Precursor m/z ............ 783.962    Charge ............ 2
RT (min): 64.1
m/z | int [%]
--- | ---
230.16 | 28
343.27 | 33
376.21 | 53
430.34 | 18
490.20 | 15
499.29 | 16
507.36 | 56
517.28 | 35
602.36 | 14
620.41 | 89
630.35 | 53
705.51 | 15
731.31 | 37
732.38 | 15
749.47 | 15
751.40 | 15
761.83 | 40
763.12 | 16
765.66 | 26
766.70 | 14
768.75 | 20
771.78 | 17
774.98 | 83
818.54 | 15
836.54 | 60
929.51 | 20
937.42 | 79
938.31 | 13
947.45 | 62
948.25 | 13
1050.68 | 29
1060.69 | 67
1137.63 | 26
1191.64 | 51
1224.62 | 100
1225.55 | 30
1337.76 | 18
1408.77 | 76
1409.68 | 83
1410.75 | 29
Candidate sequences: {"[TMT6plex]-ISSLTSEIMK[TMT6plex]": 0.99}
Elemental formula: C63[13C]8H125N13[15N]2O21S | Share of listed intensity explained: 73% | Backbone bonds with an ion: 9 of 9 | Neutral mass: 1565.909 Da | Stretches of unproven order: none
Peak labels: b1 343.27, y1 376.21, b2 430.34, y2-17 490.20, b3-18 499.29, y2 507.36, b3 517.28, a4 or y3-18 602.36, y3 620.41, b4 630.35, b5 731.31, b5 M+1 732.38, y4 749.47, prec-18(2+) 774.98, b6 818.54, y5 836.54, b7-18 929.51, y6 937.42, y6 M+1 938.31, b7 947.45, y7 1050.68, b8 1060.69, y8 1137.63, b9 1191.64, y9 1224.62, y9 M+1 1225.55

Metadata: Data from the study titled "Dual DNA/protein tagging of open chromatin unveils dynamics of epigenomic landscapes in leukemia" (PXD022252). The sample analysed here came from Homo sapiens. The study introduces iDAPT, a combined transposase/peroxidase method that tags DNA and proteins at accessible chromatin, and uses iDAPT-MS to identify proteins bound to open chromatin. It was applied to human leukemia cell lines, including granulocytic differentiation of acute promyelocytic leukemia cells. Conditions are multiplexed by TMT labelling within each run. The sample: material: nuclear lysate; extract: streptavidin enrichment of biotin-tagged chromatin proteins. Digestion: trypsin. Fragmentation: CID; instrument: LTQ Orbitrap. Low-resolution MS/MS; allow 0.5 m/z on fragment masses.